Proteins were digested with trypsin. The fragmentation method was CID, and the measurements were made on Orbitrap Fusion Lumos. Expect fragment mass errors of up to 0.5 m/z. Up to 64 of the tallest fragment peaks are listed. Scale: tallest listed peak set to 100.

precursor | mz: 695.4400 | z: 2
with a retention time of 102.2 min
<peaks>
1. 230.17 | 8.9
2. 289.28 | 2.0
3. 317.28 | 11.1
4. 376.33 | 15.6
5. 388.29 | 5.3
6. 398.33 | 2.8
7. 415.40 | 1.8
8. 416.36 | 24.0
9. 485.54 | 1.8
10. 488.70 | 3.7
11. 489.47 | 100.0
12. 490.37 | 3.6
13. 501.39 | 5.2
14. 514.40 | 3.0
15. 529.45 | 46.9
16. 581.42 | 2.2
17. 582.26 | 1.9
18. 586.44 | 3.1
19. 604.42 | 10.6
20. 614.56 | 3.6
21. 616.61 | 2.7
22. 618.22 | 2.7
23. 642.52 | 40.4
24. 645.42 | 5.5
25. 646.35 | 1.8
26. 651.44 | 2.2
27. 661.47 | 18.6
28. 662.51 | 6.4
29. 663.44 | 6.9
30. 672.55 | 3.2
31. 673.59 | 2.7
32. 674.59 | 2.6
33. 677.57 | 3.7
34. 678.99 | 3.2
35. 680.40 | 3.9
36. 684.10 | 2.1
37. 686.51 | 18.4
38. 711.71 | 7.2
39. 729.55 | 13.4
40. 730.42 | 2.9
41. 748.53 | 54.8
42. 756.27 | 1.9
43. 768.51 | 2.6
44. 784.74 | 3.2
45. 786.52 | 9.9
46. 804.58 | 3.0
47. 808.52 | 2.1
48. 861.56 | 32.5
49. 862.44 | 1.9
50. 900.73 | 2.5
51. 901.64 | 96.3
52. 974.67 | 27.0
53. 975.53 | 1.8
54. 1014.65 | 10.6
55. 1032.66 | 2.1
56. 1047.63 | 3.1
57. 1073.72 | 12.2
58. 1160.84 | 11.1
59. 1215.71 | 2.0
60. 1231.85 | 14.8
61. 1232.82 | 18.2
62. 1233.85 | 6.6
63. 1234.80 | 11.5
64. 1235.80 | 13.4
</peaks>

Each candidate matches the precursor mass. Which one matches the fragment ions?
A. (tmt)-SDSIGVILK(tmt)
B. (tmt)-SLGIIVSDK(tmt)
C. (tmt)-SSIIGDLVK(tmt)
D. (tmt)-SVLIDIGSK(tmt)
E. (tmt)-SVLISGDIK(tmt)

E

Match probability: 99%
Explained peaks:
289.28  a1
317.28  b1
376.33  y1
388.29  a2
398.33  b2-H2O
416.36  b2
489.47  y2
490.37  y2+i
501.39  a3
529.45  b3
586.44  y3-H2O
604.42  y3
614.56  a4
642.52  b4
661.47  y4
662.51  y4+i
686.51  p-H2O^2
729.55  b5
748.53  y5
768.51  b6-H2O
786.52  b6
861.56  y6
862.44  y6+i
901.64  b7
974.67  y7
975.53  y7+i
1014.65  b8
1073.72  y8